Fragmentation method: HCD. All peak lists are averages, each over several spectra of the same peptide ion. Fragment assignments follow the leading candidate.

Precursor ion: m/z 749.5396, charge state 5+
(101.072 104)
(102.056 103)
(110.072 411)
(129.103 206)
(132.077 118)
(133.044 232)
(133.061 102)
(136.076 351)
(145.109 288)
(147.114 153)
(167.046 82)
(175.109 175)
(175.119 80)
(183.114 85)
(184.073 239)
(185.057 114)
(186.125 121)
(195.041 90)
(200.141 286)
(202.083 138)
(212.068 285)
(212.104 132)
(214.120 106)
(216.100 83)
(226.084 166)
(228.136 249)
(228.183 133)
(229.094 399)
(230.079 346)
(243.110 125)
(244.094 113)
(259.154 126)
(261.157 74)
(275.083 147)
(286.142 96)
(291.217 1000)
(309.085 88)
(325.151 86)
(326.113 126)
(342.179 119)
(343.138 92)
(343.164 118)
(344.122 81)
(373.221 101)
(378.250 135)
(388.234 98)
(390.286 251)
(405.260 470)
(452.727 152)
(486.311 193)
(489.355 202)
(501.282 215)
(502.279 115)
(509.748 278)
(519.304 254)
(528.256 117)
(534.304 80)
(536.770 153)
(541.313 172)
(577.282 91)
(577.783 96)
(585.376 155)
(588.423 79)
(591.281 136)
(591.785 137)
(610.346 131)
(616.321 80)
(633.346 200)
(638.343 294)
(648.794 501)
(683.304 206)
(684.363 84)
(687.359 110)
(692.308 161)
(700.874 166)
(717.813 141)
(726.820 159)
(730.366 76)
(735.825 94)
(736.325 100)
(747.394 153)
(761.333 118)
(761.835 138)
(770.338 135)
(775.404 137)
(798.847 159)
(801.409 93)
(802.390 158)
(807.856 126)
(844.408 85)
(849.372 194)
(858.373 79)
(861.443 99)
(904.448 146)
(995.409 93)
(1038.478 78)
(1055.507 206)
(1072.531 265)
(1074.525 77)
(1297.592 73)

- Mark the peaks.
  y1+ at 291.217; y2+ at 405.260; y3+ at 519.304; y4+ at 633.346; y5+ at 747.394; y6+ at 861.443; y8+ at 1072.531; y8++ at 536.770; b3+ at 501.282; b4+ at 638.343; b5+ at 775.404; b6+ at 904.448; b6++ at 452.727; b7++ at 509.748; b8++ at 591.281; b9++ at 648.794; b10++ at 692.308; b11++ at 735.825; b13++ at 807.856; b14++ at 858.373; b16++ at 995.409; y2-NH3+ at 388.234; y3-NH3+ at 502.279; y4-NH3+ at 616.321; y5-NH3+ at 730.366; y6-NH3+ at 844.408; y8-NH3+ at 1055.507; y8-NH3++ at 528.256; b10-H2O++ at 683.304; b11-H2O++ at 726.820; b12-H2O++ at 770.338; b13-H2O++ at 798.847; b14-H2O++ at 849.372; a4+ at 610.346; internal-NV-CO at 186.125; internal-NI-CO at 200.141; internal-PN at 212.104; internal-NV at 214.120; internal-NE-CO at 216.100; internal-NE-H2O at 226.084; internal-NI at 228.136; internal-NN at 229.094; internal-NQ at 243.110; internal-NE at 244.094; internal-C[Carbamidomethyl]N at 275.083; internal-NNI at 342.179; internal-NNN at 343.138; immonium Q at 101.072; immonium E at 102.056; immonium H at 110.072; immonium C(cam) at 133.044; immonium Y at 136.076; whole tag at 145.109; b8++ M+1 at 591.785; b11++ M+1 at 736.325

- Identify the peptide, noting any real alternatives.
  [iTRAQ4plex]-LNEHHENYDSSSGTC[Carbamidomethyl]NVNNINQPNNNNNNK[iTRAQ4plex] (confident, 99%)

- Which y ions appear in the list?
  y1, y2, y3, y4, y5, y6 and y8.